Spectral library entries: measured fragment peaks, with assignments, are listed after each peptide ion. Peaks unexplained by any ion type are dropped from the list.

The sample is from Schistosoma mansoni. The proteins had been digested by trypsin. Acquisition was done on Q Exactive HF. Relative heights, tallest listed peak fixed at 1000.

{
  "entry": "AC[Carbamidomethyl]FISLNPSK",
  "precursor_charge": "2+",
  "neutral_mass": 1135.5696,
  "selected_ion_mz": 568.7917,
  "peaks": [[84.08, 213, "immonium K-NH3"], [86.10, 471, "immonium L/I"], [120.08, 682, "immonium F"], [129.10, 192, "y1-H2O"], [147.11, 156, "y1"], [201.12, 88, "internal IS"], [204.08, 273, "a2"], [232.07, 686, "b2"], [233.16, 135, "internal FI-CO"], [234.14, 132, "y2"], [261.16, 81, "internal FI"], [315.17, 75, "internal SLN"], [330.18, 83, "internal FIS-H2O"], [331.20, 960, "y3"], [348.19, 103, "internal FIS"], [379.14, 188, "b3"], [428.21, 179, "y4-NH3"], [445.24, 314, "y4"], [558.32, 129, "y5"], [645.35, 1000, "y6"], [758.44, 692, "y7"], [905.51, 833, "y8"]]
}
Estimated probability: 0.99

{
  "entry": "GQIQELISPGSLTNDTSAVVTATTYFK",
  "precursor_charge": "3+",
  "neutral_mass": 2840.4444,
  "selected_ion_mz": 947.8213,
  "peaks": [[242.11, 107, "internal SPG"], [299.17, 118, "b3"], [355.20, 95, "internal ISPG"], [371.19, 274, "internal IQE"], [457.24, 144, "y3"], [484.28, 128, "internal IQEL"], [558.29, 200, "y4"], [652.33, 156, "b6-NH3"], [659.34, 162, "y5"], [669.36, 354, "b6"], [730.37, 120, "y6"], [782.44, 132, "b7"], [831.42, 858, "y7"], [930.49, 1000, "y8"], [1029.56, 600, "y9"], [1100.61, 145, "y10"], [1187.63, 220, "y11"]]
}
Estimated probability: 0.98